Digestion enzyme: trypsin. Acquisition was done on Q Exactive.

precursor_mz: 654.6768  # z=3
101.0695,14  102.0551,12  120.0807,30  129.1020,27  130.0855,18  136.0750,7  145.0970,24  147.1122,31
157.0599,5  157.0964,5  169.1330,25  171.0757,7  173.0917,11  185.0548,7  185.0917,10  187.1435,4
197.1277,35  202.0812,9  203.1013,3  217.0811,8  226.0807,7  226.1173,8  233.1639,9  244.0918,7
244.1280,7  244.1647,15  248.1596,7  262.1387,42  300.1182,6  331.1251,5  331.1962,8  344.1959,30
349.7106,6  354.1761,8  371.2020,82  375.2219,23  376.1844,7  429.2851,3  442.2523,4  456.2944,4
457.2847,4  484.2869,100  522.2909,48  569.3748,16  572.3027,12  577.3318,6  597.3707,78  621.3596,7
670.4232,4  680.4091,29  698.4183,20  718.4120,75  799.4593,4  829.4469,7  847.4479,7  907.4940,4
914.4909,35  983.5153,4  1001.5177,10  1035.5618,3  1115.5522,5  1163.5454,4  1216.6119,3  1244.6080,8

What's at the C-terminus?
Lysine, i.e. K.

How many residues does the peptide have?
17 residues in total.

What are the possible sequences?
RVDIITTDSNEPVFLDK
Chance of being right: 99%

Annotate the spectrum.
147.1122 y1, 262.1387 y2, 375.2219 y3, 522.2909 y4, 621.3596 y5, 718.4120 y6, 847.4479 y7, 1163.5454 y10, 371.2020 b3, 484.2869 b4, 597.3707 b5, 698.4183 b6, 349.7106 b6++, 799.4593 b7, 914.4909 b8, 1001.5177 b9, 1115.5522 b10, 1244.6080 b11, 129.1020 y1-H2O, 130.0855 y1-NH3, 244.1280 y2-H2O, 829.4469 y7-H2O, 120.0807 b2-NH3++, 354.1761 b3-NH3, 680.4091 b6-H2O, 983.5153 b9-H2O, 456.2944 a4, 569.3748 a5, 670.4232 a6, 1216.6119 a11, 169.1330 PV-CO internal, 185.0917 TT-H2O internal, 197.1277 PV internal, 202.0812 SN internal, 203.1013 TT internal, 217.0811 TD internal, 226.0807 NE-H2O internal, 244.0918 NE internal, 331.1251 SNE internal, 344.1959 PVF internal, 376.1844 FLD internal, 572.3027 PVFLD internal, 102.0551 immonium E

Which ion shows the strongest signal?
Ion: b4. m/z: 484.2869. Corresponds to the first 4 residues (RVDI), charge 1+.

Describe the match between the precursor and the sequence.
Error in ppm: -1.0 (calculated m/z 654.6775).

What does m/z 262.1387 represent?
For m/z 262.1387, the assignment is y2: the last 2 residues (DK), charge 1+.